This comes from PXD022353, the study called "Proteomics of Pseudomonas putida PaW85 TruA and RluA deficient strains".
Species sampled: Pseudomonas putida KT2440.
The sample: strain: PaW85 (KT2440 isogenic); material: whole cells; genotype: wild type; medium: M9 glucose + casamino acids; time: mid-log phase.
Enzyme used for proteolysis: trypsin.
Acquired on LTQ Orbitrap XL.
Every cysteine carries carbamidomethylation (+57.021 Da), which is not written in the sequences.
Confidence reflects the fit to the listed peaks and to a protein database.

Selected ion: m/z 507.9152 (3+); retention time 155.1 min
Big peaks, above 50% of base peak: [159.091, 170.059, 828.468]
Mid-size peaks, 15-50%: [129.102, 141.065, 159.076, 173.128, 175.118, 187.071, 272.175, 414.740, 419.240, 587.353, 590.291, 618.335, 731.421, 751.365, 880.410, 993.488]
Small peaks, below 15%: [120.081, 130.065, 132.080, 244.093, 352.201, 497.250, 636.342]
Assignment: GEGVWLEDFEGKR
Est. probability: 99%
PTMs: none | Elemental formula: C68H100N18O22 | Precursor mass error: -1.4 ppm | Intensity explained: 48% | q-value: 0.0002 | From protein: Adenosylmethionine-8-amino-7-oxononanoate aminotransferase (bioA, Q88D44) | Location: 36-48 | Taxon: Pseudomonas putida | Neutral mass: 1520.724 Da
Annotation: 175.118: y1, 636.342: y5, 751.365: y6, 880.410: y7, 993.488: y8, 497.250: y8^2, 590.291: y9^2, 187.071: b2, 244.093: b3, 618.335: y5-18, 159.076: a2, 120.081: immonium F, 159.091: immonium W